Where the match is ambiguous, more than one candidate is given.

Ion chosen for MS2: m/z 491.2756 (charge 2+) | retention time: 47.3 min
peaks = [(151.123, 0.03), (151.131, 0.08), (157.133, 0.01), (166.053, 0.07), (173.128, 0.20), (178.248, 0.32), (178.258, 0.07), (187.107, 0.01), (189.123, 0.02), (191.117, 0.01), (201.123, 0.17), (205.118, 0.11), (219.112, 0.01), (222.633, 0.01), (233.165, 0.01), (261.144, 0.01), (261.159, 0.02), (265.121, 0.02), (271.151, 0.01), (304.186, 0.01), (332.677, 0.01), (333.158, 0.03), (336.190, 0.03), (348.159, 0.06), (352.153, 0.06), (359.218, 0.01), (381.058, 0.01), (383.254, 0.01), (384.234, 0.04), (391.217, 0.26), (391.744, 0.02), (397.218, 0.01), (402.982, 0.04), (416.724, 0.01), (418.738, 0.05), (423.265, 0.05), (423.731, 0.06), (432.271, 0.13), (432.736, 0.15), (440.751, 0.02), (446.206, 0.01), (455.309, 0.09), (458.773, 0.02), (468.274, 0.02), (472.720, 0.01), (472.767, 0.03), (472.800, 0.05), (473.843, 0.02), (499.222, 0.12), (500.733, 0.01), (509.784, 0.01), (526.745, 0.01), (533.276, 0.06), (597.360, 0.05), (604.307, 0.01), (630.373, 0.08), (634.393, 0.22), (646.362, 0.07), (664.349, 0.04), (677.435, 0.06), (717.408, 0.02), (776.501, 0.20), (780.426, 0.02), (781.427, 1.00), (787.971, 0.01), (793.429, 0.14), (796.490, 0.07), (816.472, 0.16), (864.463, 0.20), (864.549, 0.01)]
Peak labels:
m/z 189.123: y2
m/z 336.190: y3
m/z 634.393: y6
m/z 781.427: y7
m/z 391.217: y7++
m/z 440.751: y8++
m/z 201.123: b2
m/z 348.159: b3
m/z 533.276: b5
m/z 646.362: b6
m/z 793.429: b7
m/z 397.218: b7++
m/z 864.463: b8
m/z 432.736: b8++
m/z 359.218: y7-CH4SO++
m/z 423.731: b8-H2O++
m/z 173.128: a2
m/z 191.117: FA-CO internal
m/z 219.112: FA internal
m/z 233.165: IF-CO internal
m/z 261.159: IF internal
m/z 333.158: M[Oxidation]GK internal
Proposed peptides:
- TVM[Oxidation]GKIFAV 99%
Modified residues: oxidation on M3; Elemental formula: C45H76N10O12S; Calculated monoisotopic mass: 980.5365 Da; Precursor mass error: +0.2 ppm; Share of listed intensity explained: 54%; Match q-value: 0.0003; Protein match: Kelch-like protein 8 (KLHL8, Q9P2G9); Protein's organism: Homo sapiens; Order not shown by the fragments: G4-K5

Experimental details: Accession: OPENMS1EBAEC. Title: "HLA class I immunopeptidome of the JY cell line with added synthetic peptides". Taxon: Homo sapiens. Experimental condition: strain: JY cell line. These peptides were analyzed without prior protease digestion. Fragmentation was carried out by CID.